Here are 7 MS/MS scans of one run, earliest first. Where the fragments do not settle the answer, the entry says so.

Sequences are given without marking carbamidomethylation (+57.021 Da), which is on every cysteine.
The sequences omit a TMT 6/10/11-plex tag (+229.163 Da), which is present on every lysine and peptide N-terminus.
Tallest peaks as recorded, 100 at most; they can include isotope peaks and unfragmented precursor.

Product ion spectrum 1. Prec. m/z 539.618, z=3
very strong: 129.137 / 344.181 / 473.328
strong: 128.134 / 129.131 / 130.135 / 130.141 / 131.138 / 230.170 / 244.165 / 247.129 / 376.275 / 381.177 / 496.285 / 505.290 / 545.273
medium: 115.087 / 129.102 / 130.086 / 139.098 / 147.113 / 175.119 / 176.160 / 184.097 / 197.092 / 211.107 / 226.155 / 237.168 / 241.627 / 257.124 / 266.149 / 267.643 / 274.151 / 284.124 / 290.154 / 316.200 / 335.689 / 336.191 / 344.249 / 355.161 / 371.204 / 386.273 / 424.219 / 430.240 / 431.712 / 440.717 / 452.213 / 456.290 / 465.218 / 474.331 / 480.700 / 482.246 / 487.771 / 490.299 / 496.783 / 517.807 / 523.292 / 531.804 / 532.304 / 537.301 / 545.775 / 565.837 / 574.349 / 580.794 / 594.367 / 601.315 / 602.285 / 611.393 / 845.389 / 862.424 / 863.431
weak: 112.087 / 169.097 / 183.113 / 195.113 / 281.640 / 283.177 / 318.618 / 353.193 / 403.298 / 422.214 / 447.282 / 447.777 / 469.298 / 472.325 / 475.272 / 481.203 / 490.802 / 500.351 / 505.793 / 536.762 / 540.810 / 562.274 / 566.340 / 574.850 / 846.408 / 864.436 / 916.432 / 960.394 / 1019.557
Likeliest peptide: no confident match

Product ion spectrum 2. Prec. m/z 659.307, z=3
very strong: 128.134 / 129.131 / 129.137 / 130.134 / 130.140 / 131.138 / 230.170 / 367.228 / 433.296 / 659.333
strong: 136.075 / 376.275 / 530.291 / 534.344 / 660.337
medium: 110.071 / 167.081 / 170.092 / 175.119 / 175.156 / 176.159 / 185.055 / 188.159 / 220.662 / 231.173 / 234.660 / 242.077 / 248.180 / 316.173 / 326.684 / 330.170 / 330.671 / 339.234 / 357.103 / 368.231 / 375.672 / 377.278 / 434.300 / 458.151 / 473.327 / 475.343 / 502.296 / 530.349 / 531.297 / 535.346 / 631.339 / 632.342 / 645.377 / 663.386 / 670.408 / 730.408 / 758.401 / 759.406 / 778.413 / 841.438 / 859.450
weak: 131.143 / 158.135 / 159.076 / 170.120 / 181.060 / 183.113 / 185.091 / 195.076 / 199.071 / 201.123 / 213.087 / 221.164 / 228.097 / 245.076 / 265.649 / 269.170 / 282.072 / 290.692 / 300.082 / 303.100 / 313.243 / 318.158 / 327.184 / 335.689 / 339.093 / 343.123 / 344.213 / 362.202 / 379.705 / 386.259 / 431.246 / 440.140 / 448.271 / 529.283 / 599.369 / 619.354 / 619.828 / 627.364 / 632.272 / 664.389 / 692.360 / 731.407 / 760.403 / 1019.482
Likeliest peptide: HYEVTGS[Phospho]DDETGK
Est. probability: 98%
Modified residues: phosphorylation on S7
Taxon: Homo sapiens
Stretches of unproven order: G6-D8
Assignments: imm(H) at 110.071, tag reporter at 128.134, tag reporter at 129.131, tag reporter at 129.137, tag reporter at 130.134, tag reporter at 130.140, tag reporter at 131.138, tag reporter at 131.143, imm(Y) at 136.075, int TG at 159.076, int VT-H2O at 183.113, int VT at 201.123, whole tag at 230.170, whole tag iso1 at 231.173, int DE at 245.076, b2++ at 265.649, b3++ at 330.170, b3++ iso1 at 330.671, a1+ at 339.234, b1+ at 367.228, b1+ iso1 at 368.231, y1+ at 376.275, y1+ iso1 at 377.278, b4++ at 379.705, y2+ at 433.296, y2+ iso1 at 434.300, a2+ at 502.296, b2+ at 530.291, b2+ iso1 at 531.297, y3+ at 534.344, y3+ iso1 at 535.346, a3+ at 631.339, a3+ iso1 at 632.342, y4-H2O+ at 645.377, y4+ at 663.386, y4+ iso1 at 664.389, a4+ at 730.408, a4+ iso1 at 731.407, b4+ at 758.401, b4+ iso1 at 759.406, b4+ iso2 at 760.403, y5+ at 778.413, b5-H2O+ at 841.438, b5+ at 859.450, y8-H3PO4+ at 1019.482

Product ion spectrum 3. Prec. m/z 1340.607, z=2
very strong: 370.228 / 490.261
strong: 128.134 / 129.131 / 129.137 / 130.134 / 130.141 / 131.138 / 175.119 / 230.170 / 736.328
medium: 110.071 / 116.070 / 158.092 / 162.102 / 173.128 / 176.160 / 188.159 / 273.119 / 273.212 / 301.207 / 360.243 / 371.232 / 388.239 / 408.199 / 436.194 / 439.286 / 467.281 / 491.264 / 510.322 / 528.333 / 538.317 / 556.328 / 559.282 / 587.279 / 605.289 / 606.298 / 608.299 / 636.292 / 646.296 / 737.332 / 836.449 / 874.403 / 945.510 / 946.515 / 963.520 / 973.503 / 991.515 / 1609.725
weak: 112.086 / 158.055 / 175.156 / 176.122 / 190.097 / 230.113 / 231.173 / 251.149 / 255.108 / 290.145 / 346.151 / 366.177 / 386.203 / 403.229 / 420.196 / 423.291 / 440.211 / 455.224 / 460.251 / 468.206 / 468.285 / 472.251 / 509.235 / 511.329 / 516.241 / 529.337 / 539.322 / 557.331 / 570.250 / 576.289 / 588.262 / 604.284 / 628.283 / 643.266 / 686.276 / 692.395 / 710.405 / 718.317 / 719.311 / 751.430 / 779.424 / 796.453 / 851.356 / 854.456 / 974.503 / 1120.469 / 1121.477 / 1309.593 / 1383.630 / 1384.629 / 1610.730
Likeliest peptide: ASPAPGSGHPEGPGAHLDMN[Deamidated]S[Phospho]LDR
Est. probability: 50%
Competing matches: AS[Phospho]PAPGSGHPEGPGAHLDMNSLDR selected as M+1 (35%)
Taxon: Homo sapiens
Assignments (best match): imm(H) at 110.071, imm(R-NH3) at 112.086, tag reporter at 128.134, tag reporter at 129.131, tag reporter at 129.137, tag reporter at 130.134, tag reporter at 130.141, tag reporter at 131.138, y1-NH3+ at 158.092, y1+ at 175.119, y1+ iso1 at 176.122, whole tag at 230.170, whole tag iso1 at 231.173, int HL at 251.149, y2-NH3+ at 273.119, a1+ at 273.212, y2+ at 290.145, b1+ at 301.207, a2+ at 360.243, int HLD at 366.177, b2-H2O+ at 370.228, b2-H2O+ iso1 at 371.232, y3-NH3+ at 386.203, b2+ at 388.239, y3+ at 403.229, int PGSGH at 436.194, b3-H2O+ at 467.281, b3-H2O+ iso1 at 468.285, y4-H3PO4+ at 472.251, int PEGPGA at 509.235, a4+ at 528.333, a4+ iso1 at 529.337, b4-H2O+ at 538.317, b4-H2O+ iso1 at 539.322, b4+ at 556.328, b4+ iso1 at 557.331, y5-H3PO4+ at 587.279, b6-H2O+ at 692.395, b6+ at 710.405, y6-H3PO4+ at 718.317, b7-H2O+ at 779.424, b8-H2O+ at 836.449, b8+ at 854.456, a9+ at 963.520, b9-H2O+ at 973.503, b9-H2O+ iso1 at 974.503, b9+ at 991.515

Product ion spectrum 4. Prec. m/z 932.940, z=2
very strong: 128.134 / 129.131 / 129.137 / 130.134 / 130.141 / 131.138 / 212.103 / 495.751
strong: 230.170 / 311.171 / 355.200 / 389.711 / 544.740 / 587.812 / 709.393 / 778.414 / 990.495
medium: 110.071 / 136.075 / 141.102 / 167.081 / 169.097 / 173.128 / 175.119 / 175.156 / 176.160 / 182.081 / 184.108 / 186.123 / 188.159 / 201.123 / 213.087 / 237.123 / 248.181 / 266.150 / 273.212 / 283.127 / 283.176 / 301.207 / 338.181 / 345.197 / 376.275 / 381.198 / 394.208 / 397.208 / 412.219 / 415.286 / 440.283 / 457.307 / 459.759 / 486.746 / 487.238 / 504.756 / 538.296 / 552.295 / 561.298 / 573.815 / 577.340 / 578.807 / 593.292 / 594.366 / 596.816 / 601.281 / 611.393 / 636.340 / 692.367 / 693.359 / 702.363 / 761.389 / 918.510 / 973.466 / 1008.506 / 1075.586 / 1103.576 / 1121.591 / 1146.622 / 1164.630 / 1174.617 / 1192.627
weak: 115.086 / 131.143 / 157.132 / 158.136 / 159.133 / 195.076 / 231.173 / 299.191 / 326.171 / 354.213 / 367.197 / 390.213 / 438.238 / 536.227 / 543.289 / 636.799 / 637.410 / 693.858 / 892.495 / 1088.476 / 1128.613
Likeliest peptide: ARHDS[Phospho]PDLAPNVTY
Est. probability: 99%
Modified residues: phosphorylation on S5
Taxon: Homo sapiens
Stretches of unproven order: S5-D7, P10-V12
Assignments: imm(H) at 110.071, tag reporter at 128.134, tag reporter at 129.131, tag reporter at 129.137, tag reporter at 130.134, tag reporter at 130.141, tag reporter at 131.138, tag reporter at 131.143, imm(Y) at 136.075, y1+ at 182.081, whole tag at 230.170, whole tag iso1 at 231.173, a1+ at 273.212, y2+ at 283.127, b1+ at 301.207, int PNV at 311.171, int PDL at 326.171, int PDLA at 397.208, int PNVT at 412.219, b2-NH3+ at 440.283, b2+ at 457.307, b7-H3PO4++ at 495.751, b7-NH3++ at 536.227, b7++ at 544.740, b8-H3PO4++ at 552.295, b3-NH3+ at 577.340, b9-H3PO4++ at 587.812, y5+ at 593.292, b3+ at 594.366, b8++ at 601.281, b10-H3PO4++ at 636.340, b9++ at 636.799, b4-NH3+ at 692.367, b11-H3PO4++ at 693.359, b11-H3PO4++ iso1 at 693.858, b4+ at 709.393, b5-H3PO4+ at 778.414, b7-H3PO4+ at 990.495, b7+ at 1088.476, b8-H3PO4+ at 1103.576, b9-H3PO4+ at 1174.617

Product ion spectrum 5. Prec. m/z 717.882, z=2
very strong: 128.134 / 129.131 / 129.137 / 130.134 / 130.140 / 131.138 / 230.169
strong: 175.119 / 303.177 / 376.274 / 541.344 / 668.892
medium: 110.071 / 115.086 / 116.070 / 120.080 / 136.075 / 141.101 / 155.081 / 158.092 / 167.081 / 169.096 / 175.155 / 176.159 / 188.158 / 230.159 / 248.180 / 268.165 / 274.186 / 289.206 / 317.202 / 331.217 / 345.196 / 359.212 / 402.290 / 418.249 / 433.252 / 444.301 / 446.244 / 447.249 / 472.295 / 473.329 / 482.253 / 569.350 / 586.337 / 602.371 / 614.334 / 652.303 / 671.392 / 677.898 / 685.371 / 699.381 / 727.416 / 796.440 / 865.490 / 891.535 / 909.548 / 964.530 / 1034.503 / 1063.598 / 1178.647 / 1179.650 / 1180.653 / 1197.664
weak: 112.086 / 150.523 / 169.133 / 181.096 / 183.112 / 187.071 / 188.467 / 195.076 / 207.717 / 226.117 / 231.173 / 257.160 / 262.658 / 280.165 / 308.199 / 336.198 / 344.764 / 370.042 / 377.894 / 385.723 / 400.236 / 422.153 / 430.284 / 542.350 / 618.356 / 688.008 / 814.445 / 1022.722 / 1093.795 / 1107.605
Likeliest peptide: SEPALS[Phospho]PAVVR
Est. probability: 99%
Modified residues: phosphorylation on S6
Taxon: Homo sapiens
Stretches of unproven order: P3-A4, P7-V9
Assignments: imm(R-NH3) at 112.086, tag reporter at 128.134, tag reporter at 129.131, tag reporter at 129.137, tag reporter at 130.134, tag reporter at 130.140, tag reporter at 131.138, y1-NH3+ at 158.092, y1+ at 175.119, whole tag at 230.169, whole tag iso1 at 231.173, y2-NH3+ at 257.160, int PAV at 268.165, y2+ at 274.186, a1+ at 289.206, b1+ at 317.202, a2+ at 418.249, b2+ at 446.244, b2+ iso1 at 447.249, y5+ at 541.344, y5+ iso1 at 542.350, a4+ at 586.337, b4+ at 614.334, p-H3PO4++ at 668.892, b5+ at 727.416, b6-H3PO4+ at 796.440, y9-H3PO4+ at 891.535, b8-H3PO4+ at 964.530, b9-H3PO4+ at 1063.598

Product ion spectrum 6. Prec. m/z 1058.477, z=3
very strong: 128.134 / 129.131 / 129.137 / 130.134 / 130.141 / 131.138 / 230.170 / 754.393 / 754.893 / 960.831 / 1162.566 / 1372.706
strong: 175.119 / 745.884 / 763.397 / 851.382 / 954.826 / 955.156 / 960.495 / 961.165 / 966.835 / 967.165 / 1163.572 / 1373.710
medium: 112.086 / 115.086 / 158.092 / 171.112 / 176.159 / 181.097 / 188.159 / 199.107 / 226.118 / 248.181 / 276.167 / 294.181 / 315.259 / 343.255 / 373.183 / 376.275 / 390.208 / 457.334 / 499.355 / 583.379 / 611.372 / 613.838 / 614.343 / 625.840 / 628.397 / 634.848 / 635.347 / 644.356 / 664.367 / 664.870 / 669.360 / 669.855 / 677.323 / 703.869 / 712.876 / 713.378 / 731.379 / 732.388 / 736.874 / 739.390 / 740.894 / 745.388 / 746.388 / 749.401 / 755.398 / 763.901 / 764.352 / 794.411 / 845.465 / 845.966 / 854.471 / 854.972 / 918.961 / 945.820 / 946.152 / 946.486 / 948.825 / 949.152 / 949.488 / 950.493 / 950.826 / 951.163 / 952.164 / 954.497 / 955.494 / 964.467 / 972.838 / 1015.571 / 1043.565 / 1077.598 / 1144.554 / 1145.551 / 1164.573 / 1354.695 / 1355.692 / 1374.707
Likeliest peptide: LREQGTES[Phospho]RSS[Phospho]T[Phospho]PLPTISSSAENTR
Est. probability: 45%
Competing matches: LREQGTES[Phospho]RS[Phospho]ST[Phospho]PLPTISSSAENTR (35%)
Positional isomers that this scan does not fully resolve.
Assignments (best match): imm(R-NH3) at 112.086, tag reporter at 128.134, tag reporter at 129.131, tag reporter at 129.137, tag reporter at 130.134, tag reporter at 130.141, tag reporter at 131.138, y1-NH3+ at 158.092, y1+ at 175.119, whole tag at 230.170, y2+ at 276.167, a1+ at 315.259, b1+ at 343.255, y3-NH3+ at 373.183, y3+ at 390.208, b2+ at 499.355, b3-NH3+ at 611.372, b3+ at 628.397, b9-H3PO4++ at 634.848, b9-H3PO4++ iso1 at 635.347, y6+ at 677.323, y7+ at 764.352, y8+ at 851.382, y9+ at 964.467, a7+ at 1015.571, b7+ at 1043.565, y11-H2O+ at 1144.554, y11-NH3+ at 1145.551, y11+ at 1162.566, y11+ iso1 at 1163.572, y11+ iso2 at 1164.573, y13-H2O+ at 1354.695, y13-H2O+ iso1 at 1355.692, y13+ at 1372.706, y13+ iso1 at 1373.710, y13+ iso2 at 1374.707

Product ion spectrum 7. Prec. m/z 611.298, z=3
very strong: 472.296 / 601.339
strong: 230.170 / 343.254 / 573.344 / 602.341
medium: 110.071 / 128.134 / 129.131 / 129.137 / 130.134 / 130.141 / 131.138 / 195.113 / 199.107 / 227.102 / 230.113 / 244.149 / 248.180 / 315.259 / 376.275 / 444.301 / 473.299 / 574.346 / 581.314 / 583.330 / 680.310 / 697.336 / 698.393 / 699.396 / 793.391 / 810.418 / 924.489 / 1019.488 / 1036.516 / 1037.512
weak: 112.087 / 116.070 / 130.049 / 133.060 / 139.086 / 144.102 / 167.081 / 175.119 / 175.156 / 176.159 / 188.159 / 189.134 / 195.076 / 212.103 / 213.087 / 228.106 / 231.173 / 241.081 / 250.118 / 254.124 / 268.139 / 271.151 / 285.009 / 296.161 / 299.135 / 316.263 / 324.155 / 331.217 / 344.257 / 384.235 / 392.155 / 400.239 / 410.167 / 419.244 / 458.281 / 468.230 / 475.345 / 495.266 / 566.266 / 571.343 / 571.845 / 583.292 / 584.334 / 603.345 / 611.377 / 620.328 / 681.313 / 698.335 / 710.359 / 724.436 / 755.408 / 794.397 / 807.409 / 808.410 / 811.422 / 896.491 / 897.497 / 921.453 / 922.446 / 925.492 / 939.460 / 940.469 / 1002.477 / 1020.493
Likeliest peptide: LEEPPELNRQS[Phospho]PN
Est. probability: 99%
Modified residues: phosphorylation on S11
Taxon: Homo sapiens
Stretches of unproven order: P5-E6, L7-S11
Assignments: imm(R-NH3) at 112.087, tag reporter at 128.134, tag reporter at 129.131, tag reporter at 129.137, tag reporter at 130.134, tag reporter at 130.141, tag reporter at 131.138, y1+ at 133.060, int PP at 195.113, int EP-CO at 199.107, y2-H2O+ at 212.103, y2-NH3+ at 213.087, int EP at 227.102, int EP iso1 at 228.106, y2+ at 230.113, whole tag at 230.170, whole tag iso1 at 231.173, int NR at 271.151, y3-H3PO4+ at 299.135, a1+ at 315.259, a1+ iso1 at 316.263, int EPP at 324.155, b1+ at 343.254, b1+ iso1 at 344.257, int LNR at 384.235, a2+ at 444.301, b2+ at 472.296, b2+ iso1 at 473.299, a3+ at 573.344, a3+ iso1 at 574.346, y5-H3PO4+ at 583.292, b3-H2O+ at 583.330, b3-H2O+ iso1 at 584.334, b3+ at 601.339, b3+ iso1 at 602.341, b3+ iso2 at 603.345, y6-H3PO4+ at 697.336, y6-H3PO4+ iso1 at 698.335, b4+ at 698.393, b4+ iso1 at 699.396, y7-H3PO4+ at 810.418, y7-H3PO4+ iso1 at 811.422, a6+ at 896.491, a6+ iso1 at 897.497, b6+ at 924.489, b6+ iso1 at 925.492, y8-H3PO4+ at 939.460, y8-H3PO4+ iso1 at 940.469, y9-H3PO4+ at 1036.516, y9-H3PO4+ iso1 at 1037.512

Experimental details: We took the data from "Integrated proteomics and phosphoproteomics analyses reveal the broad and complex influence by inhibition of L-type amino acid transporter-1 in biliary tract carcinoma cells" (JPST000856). The sample was sourced from Homo sapiens. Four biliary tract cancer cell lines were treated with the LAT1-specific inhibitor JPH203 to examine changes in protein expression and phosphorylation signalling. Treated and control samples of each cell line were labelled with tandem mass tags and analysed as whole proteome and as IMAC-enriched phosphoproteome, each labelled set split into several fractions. The sample: strain: KKU-213; material: biliary tract cancer cells; extract: IMAC phosphopeptide enrichment. The digesting enzyme was trypsin. Spectra were acquired on Q Exactive.